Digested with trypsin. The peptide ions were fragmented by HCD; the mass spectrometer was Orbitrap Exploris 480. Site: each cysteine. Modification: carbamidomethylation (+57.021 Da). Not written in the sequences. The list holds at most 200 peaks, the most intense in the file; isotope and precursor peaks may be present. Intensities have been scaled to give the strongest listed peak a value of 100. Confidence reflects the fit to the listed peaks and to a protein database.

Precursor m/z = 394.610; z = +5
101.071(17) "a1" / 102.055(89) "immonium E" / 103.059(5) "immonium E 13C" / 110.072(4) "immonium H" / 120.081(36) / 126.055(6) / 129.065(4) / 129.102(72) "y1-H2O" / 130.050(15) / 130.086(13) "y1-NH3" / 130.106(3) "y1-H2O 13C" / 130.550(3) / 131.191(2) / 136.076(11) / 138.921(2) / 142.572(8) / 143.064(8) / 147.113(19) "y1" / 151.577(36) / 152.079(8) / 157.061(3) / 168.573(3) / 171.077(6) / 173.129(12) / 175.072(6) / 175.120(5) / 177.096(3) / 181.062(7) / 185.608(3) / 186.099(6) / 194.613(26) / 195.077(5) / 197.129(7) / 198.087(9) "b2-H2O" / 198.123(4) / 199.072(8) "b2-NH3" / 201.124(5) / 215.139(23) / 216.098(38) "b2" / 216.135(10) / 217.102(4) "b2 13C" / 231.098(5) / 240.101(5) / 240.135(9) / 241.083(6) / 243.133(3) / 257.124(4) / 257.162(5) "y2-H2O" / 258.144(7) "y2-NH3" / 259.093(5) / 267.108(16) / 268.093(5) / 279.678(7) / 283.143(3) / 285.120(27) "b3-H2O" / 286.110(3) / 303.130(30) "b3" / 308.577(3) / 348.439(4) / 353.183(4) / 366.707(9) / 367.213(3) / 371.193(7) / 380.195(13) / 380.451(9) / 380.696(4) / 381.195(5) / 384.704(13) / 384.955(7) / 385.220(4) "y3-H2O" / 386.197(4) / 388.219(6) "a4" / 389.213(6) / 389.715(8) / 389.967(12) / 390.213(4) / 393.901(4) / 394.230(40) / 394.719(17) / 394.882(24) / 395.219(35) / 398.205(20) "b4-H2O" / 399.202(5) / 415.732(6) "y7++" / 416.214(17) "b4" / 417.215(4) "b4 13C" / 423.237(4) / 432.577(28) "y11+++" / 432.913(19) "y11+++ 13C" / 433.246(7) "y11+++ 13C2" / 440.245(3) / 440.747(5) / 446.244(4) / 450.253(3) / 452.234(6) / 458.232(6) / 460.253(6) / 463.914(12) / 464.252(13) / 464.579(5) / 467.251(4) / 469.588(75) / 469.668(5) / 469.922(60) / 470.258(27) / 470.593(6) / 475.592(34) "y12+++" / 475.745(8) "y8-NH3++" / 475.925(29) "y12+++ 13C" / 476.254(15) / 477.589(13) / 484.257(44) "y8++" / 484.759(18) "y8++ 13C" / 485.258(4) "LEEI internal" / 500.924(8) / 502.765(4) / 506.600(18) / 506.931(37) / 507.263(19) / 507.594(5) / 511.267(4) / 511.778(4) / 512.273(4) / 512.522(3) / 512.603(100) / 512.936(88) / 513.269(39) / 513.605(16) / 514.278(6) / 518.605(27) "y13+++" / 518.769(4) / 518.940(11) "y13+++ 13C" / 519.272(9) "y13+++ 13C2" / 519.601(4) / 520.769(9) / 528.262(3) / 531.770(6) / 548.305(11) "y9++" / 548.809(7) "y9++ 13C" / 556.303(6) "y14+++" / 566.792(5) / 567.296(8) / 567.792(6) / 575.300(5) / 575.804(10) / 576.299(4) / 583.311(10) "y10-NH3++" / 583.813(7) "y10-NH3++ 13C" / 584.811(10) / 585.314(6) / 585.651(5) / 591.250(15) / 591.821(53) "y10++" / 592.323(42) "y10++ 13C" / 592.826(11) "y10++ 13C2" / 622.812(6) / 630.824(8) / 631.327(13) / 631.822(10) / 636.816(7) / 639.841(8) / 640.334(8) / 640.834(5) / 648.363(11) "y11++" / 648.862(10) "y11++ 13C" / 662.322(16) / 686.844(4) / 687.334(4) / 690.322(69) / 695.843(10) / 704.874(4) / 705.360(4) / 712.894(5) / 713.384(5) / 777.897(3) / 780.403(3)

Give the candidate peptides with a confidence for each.
* QSSLEEISKHRAEAQQK	near certain

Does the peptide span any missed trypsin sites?
2, after K9 and R11.